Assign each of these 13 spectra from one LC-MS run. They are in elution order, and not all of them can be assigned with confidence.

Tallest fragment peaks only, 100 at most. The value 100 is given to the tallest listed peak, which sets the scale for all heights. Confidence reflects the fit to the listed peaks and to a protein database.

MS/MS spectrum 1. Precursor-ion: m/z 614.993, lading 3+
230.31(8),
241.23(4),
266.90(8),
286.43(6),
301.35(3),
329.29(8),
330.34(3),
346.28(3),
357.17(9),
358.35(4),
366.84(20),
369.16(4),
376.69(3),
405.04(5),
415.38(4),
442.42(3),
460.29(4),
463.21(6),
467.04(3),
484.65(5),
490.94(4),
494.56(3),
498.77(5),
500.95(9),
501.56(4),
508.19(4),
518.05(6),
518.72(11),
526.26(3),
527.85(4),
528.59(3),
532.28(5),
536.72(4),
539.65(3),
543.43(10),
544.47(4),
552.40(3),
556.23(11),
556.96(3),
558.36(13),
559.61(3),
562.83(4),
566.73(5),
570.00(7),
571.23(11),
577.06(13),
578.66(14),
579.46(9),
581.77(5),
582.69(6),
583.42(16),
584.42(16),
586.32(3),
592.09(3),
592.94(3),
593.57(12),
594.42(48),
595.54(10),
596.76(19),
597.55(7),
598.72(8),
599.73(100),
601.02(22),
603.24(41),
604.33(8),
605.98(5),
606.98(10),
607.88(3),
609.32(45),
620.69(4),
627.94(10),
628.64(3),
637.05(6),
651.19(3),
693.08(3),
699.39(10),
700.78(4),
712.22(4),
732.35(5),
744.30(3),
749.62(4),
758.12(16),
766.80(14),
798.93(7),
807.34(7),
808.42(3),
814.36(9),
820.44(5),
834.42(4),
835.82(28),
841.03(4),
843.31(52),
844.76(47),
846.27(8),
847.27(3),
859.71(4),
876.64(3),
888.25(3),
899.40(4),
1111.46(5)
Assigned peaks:
y2 +K[+229.1629]R 532.28
y3 +A 603.24
y4 +E 732.35
y4++ 366.84
y10++ 758.12
b1 +[+229.1629]-V 329.29
b3 +NQ 571.23
b4 +Q 699.39
b7 +HC[+57.0215]D 1111.46
b7++ 556.23
y8-H2O++ 627.94
precursor-H2O+++ 609.32
y3 iso1 604.33
Proposed peptide: [+229.1629]-VNQQHC[+57.0215]DEAK[+229.1629]R
P(correct): 0.70
Alternative assignments: another sequence or form (prob. 0.30)

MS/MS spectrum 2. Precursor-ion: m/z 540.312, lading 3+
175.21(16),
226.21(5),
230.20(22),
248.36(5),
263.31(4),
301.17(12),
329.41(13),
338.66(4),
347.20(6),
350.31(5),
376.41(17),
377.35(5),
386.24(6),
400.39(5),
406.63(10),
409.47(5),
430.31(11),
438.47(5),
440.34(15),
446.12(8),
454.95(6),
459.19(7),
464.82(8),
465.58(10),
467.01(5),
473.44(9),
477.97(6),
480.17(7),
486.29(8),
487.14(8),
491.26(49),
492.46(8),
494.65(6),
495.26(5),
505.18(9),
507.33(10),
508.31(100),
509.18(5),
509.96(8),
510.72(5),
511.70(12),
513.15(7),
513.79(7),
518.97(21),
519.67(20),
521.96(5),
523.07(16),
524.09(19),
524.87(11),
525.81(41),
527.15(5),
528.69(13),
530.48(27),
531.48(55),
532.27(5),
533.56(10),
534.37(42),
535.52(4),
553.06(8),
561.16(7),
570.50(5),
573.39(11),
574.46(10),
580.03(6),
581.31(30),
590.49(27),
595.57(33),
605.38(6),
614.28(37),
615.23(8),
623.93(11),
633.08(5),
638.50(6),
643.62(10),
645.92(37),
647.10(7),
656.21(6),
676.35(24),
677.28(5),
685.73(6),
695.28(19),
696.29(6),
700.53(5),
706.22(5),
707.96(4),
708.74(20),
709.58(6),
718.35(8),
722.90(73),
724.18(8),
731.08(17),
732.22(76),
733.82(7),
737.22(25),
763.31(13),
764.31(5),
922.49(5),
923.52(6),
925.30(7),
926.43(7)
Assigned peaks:
y1 +R 175.21
y4 +PPA 440.34
y11++ 595.57
y12++ +T 645.92
b1 +[+229.1629]-V 329.41
b2 +T 430.31
b4 +PS 614.28
b7 +PQS 926.43
b9++ +PR 590.49
b12++ +PPA 722.90
b9-H2O++ 581.31
a1 301.17
precursor-H2O+++ 534.37
b4 iso1 615.23
Proposed peptide: [+229.1629]-VTPSPQSPRPPAR
P(correct): 0.85
Alternative assignments: another sequence or form (prob. 0.15)
Mods: a TMT 6/10/11-plex tag on the N-terminus; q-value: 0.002; Taxon: Paratrimastix pyriformis

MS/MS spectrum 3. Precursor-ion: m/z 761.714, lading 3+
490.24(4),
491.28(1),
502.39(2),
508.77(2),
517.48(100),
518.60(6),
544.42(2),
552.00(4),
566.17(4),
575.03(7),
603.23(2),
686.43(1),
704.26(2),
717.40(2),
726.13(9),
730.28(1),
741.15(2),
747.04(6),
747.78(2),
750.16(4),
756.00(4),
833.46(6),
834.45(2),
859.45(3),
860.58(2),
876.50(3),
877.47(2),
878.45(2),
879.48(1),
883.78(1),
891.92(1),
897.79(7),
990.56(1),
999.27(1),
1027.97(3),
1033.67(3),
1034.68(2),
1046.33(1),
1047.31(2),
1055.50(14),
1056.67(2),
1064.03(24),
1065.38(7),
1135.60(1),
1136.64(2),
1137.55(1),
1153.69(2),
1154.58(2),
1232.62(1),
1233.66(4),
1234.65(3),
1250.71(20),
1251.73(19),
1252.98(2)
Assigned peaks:
y7 876.50
y10++ +QSG 575.03
y16++ 897.79
b2 +[+229.1629]-ME 490.24
b17++ 1055.50
y7-NH3 859.45
b2 iso1 491.28
y7-NH3 iso1 860.58
y7 iso1 877.47
Proposed peptide: [+229.1629]-MEPNFATDQSGLFAQLER
P(correct): 0.50
Alternative assignments: another sequence or form (prob. 0.50)

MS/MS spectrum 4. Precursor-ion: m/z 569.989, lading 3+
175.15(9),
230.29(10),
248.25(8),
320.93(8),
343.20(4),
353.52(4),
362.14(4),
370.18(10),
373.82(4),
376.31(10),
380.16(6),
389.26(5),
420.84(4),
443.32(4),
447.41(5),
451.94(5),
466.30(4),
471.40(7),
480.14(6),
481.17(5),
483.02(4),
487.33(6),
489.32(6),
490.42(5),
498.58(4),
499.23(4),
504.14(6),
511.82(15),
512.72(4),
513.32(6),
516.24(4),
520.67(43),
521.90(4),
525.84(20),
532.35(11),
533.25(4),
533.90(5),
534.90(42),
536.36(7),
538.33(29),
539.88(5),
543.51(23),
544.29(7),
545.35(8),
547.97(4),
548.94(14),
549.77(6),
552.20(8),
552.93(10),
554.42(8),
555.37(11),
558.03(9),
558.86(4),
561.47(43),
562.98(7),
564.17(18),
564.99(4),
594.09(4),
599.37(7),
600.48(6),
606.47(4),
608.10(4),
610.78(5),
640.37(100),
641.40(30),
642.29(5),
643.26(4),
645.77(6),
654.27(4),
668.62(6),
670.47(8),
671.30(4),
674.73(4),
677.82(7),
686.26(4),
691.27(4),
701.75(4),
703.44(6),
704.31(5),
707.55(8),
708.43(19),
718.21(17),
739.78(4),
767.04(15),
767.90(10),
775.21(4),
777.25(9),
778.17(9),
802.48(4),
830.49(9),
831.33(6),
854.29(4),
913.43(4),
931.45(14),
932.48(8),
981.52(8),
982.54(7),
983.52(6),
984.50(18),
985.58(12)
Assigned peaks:
y1 +R 175.15
y5 543.51
y6 +P 640.37
y6++ 320.93
y10++ 555.37
b1 +[+229.1629]-L 343.20
b2 +Q 471.40
b3 +Q 599.37
b4 +A 670.47
b5 +C[+57.0215] 830.49
b6 +T 931.45
b7++ +H 534.90
b11++ 718.21
b7-H2O++ 525.84
a2 443.32
precursor-H2O+++ 564.17
y6 iso1 641.40
b4 iso1 671.30
b5 iso1 831.33
b6 iso1 932.48
Proposed peptide: [+229.1629]-LQQAC[+57.0215]THPGLVVR
P(correct): 0.95
Mods: a TMT 6/10/11-plex tag on the N-terminus and carbamidomethylation on C5; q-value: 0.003; Taxon: Paratrimastix pyriformis

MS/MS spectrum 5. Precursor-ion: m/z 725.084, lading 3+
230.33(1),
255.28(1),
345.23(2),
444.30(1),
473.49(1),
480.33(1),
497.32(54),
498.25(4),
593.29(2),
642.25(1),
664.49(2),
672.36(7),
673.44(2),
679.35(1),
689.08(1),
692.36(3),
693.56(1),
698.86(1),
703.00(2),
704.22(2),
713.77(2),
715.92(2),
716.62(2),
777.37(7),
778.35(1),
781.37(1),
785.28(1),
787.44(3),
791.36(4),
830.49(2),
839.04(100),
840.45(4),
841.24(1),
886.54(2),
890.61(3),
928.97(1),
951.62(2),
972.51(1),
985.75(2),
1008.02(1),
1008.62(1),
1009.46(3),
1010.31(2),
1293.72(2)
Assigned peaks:
y4 497.32
b3 +[+229.1629]-SYL 593.29
b4 +V 692.36
b5 +V 791.36
b6 +V 890.61
b11++ 839.04
y4 iso1 498.25
Proposed peptide: [+229.1629]-SYLVVVGQEK[+229.1629]DPQPR
P(correct): 0.95
Mods: a TMT 6/10/11-plex tag on the N-terminus and a TMT 6/10/11-plex tag on K10; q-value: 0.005; Taxon: Paratrimastix pyriformis

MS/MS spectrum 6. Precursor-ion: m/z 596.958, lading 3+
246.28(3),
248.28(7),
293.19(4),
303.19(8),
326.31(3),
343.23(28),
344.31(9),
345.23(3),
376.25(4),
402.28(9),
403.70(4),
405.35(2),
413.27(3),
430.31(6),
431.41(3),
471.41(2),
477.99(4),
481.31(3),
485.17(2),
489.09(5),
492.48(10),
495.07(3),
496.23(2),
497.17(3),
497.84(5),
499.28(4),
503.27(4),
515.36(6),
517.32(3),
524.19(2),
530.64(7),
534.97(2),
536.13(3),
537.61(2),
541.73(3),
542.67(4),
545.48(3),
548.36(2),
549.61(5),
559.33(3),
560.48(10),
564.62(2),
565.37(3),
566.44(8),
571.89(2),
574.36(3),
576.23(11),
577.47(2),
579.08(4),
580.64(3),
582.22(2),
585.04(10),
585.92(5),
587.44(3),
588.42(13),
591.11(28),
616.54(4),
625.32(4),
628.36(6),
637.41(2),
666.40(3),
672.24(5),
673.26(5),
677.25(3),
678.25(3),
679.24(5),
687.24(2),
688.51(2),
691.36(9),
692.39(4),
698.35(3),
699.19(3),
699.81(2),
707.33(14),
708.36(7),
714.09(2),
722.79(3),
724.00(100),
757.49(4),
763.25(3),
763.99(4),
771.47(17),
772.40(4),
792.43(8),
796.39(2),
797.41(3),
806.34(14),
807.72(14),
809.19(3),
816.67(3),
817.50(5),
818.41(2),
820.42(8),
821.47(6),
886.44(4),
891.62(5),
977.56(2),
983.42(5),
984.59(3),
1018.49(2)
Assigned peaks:
y3 +HTR 413.27
y4 +F 560.48
y5 +M 691.36
y6 +E 820.42
y7 +Y 983.42
y7++ 492.48
b2 +[+229.1629]-EA 430.31
b5 +YNV 806.34
b11++ 807.72
a2 402.28
a3 565.37
precursor-H2O+++ 591.11
y5 iso1 692.39
y7 iso1 984.59
Proposed peptide: [+229.1629]-EAYNVYEMFHTR
P(correct): 0.98
Mods: a TMT 6/10/11-plex tag on the N-terminus; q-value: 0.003; Taxon: Paratrimastix pyriformis

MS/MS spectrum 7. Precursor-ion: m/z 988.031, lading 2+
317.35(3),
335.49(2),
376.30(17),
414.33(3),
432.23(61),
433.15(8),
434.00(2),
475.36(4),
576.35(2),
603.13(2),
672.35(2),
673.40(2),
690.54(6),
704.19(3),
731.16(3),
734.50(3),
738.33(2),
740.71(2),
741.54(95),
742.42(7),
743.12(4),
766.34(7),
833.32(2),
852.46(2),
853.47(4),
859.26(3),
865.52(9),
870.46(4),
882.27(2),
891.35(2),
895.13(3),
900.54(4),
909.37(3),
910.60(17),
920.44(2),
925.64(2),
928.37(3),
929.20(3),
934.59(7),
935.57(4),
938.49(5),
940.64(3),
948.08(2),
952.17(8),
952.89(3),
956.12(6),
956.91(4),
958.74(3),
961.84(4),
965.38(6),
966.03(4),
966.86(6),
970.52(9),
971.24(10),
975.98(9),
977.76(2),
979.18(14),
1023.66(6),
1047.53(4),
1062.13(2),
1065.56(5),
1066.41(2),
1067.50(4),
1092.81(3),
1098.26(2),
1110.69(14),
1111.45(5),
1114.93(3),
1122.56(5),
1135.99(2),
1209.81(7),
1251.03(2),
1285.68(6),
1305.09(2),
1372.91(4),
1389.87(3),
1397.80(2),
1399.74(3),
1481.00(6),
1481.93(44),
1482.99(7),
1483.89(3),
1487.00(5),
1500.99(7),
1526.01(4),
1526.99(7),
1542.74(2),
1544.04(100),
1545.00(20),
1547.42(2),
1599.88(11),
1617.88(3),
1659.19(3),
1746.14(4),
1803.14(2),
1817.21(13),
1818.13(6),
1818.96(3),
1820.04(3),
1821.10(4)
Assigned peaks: none
Proposed peptide: unknown

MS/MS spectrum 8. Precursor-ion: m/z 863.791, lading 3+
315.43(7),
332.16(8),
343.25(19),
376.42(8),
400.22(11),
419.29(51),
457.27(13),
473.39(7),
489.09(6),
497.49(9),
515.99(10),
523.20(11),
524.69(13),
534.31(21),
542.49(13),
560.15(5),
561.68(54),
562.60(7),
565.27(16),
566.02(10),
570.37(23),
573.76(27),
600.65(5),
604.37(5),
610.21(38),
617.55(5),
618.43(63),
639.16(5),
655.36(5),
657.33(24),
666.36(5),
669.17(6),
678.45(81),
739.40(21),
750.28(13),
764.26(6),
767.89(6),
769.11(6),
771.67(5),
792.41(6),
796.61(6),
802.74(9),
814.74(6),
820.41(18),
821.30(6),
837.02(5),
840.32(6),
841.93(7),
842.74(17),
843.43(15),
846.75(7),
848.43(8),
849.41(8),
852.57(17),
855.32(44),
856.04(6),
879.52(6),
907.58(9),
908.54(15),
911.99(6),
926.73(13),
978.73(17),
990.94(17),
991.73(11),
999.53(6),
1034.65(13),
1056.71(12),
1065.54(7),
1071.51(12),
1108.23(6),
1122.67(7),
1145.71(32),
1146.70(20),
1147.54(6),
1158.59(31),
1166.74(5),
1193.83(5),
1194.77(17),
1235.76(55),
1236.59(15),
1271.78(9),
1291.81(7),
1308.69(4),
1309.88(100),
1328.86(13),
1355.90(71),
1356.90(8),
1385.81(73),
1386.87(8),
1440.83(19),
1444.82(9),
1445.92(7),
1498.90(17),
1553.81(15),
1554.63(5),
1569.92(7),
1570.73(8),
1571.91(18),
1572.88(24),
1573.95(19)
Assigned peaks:
y1 +K[+229.1629] 376.42
y2 +P 473.39
y8 1145.71
y15++ 907.58
b2 +[+229.1629]-C[+57.0215]V 489.09
b10++ 610.21
b11++ +L 666.36
b12 +I 1444.82
y5-NH3 843.43
b11-H2O++ 657.33
y7++ or b8++ 524.69
y8 iso1 1146.70
b12 iso1 1445.92
Proposed peptide: [+229.1629]-C[+57.0215]VTADGNTVALIPGMYHSPK[+229.1629]
P(correct): 0.55
Alternative assignments: another sequence or form (prob. 0.45)

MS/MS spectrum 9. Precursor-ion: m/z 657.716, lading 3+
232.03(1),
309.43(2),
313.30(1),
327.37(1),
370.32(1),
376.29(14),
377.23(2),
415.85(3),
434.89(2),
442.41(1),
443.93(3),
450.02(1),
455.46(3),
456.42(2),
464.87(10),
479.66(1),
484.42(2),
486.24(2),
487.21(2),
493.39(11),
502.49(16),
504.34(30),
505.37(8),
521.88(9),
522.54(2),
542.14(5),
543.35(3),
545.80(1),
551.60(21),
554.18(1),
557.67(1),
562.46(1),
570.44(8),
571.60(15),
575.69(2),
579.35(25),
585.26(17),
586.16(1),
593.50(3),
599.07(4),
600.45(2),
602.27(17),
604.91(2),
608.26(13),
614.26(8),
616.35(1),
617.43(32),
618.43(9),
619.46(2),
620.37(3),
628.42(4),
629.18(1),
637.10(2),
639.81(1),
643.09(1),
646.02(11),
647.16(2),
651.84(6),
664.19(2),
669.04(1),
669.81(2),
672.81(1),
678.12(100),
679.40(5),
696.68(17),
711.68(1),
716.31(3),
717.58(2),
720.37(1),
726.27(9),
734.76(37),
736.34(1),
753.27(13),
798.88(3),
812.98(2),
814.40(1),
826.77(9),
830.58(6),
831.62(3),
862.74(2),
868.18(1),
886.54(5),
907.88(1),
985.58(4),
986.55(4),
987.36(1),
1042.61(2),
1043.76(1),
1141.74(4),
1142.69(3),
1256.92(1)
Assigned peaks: none
Proposed peptide: none found

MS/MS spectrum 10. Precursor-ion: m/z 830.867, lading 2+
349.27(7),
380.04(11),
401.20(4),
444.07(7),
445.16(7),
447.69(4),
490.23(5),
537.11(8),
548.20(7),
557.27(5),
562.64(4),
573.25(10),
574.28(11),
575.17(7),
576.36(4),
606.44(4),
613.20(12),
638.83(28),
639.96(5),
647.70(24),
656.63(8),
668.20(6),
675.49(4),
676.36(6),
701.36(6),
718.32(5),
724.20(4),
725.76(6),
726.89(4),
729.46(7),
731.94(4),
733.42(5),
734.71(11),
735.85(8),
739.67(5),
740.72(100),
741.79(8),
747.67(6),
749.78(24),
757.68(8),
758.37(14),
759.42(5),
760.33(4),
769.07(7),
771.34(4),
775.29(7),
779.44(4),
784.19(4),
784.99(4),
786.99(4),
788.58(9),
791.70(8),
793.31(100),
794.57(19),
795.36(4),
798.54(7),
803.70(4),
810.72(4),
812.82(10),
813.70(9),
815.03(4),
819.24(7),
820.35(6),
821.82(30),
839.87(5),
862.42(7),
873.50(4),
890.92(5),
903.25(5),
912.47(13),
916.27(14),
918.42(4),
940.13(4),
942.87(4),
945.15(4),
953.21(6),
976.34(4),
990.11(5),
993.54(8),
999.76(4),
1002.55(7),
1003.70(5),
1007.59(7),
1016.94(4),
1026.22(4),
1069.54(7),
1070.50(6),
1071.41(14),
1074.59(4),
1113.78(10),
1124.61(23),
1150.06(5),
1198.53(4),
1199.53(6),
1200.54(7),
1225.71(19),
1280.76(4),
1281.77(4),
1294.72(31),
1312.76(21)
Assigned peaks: none
Proposed peptide: unassigned

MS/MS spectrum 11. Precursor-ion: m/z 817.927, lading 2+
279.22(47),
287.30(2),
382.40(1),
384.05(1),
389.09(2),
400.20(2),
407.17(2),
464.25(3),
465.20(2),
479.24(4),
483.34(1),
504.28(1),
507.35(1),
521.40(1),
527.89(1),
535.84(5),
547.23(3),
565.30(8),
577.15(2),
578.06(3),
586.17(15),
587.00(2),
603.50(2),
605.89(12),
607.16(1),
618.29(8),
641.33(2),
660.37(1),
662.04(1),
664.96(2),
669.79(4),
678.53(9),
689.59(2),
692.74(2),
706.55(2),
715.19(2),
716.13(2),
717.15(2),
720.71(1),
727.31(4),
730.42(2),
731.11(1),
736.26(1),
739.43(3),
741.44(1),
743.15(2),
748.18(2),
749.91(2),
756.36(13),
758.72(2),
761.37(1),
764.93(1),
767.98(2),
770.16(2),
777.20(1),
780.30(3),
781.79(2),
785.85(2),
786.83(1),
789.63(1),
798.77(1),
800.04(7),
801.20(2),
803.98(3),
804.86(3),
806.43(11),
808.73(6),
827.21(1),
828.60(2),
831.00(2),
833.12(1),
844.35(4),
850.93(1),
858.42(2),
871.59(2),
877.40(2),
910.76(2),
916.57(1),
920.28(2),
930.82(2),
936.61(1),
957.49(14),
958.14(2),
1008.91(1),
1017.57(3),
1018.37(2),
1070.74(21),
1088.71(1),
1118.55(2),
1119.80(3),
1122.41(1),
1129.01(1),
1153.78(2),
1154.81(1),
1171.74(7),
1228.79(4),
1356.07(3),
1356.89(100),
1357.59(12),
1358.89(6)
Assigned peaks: none
Proposed peptide: none found

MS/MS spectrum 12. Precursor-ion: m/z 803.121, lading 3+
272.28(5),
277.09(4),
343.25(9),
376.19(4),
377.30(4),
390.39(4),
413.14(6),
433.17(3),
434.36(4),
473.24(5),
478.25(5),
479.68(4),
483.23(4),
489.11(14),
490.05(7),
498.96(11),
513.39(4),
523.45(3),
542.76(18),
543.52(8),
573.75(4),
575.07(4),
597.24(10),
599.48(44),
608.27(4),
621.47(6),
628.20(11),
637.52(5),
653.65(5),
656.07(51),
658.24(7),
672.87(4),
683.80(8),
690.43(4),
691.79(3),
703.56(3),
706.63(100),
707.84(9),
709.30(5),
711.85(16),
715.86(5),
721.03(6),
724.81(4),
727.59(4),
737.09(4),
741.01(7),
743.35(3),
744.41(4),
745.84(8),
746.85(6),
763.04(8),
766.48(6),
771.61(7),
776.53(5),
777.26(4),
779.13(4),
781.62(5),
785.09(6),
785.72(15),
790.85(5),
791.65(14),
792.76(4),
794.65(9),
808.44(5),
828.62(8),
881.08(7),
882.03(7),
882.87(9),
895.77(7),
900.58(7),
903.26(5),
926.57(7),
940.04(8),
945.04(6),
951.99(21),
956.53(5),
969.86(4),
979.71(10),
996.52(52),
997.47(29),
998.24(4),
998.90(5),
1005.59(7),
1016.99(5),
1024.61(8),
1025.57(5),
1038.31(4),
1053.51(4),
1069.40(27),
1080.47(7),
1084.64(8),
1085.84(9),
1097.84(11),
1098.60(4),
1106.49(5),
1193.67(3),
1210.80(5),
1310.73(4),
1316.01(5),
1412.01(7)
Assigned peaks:
y2 +PR 272.28
y4 +QL 513.39
y5 +D 628.20
y9 996.52
y9++ 498.96
y11 +LT 1210.80
b1 +[+229.1629]-L 343.25
b6 808.44
b8 +FE 1084.64
b8++ 542.76
b9++ +L 599.48
b10 +L 1310.73
b10++ 656.07
b11++ +T 706.63
y14-H2O++ 791.65
y11-H2O++ or y11-NH3++ 597.24
y9 iso1 997.47
Proposed peptide: [+229.1629]-LPPGDVFELLTPATVDQLPR
P(correct): 0.99
Mods: a TMT 6/10/11-plex tag on the N-terminus; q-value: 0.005; Taxon: Paratrimastix pyriformis

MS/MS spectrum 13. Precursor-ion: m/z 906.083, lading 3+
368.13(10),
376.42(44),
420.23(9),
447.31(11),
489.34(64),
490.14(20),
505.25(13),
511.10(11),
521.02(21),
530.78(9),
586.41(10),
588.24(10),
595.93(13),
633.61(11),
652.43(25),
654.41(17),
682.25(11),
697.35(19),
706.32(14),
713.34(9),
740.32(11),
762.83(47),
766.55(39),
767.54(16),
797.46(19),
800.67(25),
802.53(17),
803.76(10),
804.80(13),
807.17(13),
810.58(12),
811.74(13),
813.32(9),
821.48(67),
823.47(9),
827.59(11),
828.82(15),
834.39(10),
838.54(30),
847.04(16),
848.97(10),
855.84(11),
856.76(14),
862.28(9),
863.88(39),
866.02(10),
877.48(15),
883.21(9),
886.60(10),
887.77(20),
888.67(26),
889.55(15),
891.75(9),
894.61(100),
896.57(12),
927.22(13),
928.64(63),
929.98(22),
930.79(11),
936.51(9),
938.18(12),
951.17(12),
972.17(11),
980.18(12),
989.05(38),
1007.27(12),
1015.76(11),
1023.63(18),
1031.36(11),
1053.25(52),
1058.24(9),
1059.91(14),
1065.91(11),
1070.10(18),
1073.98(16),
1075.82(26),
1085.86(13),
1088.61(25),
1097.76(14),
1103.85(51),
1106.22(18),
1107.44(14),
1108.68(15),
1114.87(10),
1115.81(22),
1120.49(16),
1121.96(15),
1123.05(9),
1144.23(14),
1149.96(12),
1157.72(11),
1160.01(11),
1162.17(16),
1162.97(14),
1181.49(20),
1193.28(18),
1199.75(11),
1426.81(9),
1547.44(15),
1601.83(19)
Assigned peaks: none
Proposed peptide: none found

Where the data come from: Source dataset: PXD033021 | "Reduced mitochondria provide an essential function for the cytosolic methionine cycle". Species sampled: Paratrimastix pyriformis. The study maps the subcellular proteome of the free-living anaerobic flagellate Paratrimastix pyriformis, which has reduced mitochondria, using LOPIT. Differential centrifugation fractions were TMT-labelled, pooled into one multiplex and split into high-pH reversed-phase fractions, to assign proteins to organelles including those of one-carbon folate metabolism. Sample conditions: material: cells; tmt channels: differential centrifugation subcellular fractions (LOPIT). The proteins underwent trypsin digestion. The instrument in this experiment was Orbitrap Fusion; ions were fragmented by CID. Fragment masses are of low resolution, good to about 0.5 m/z.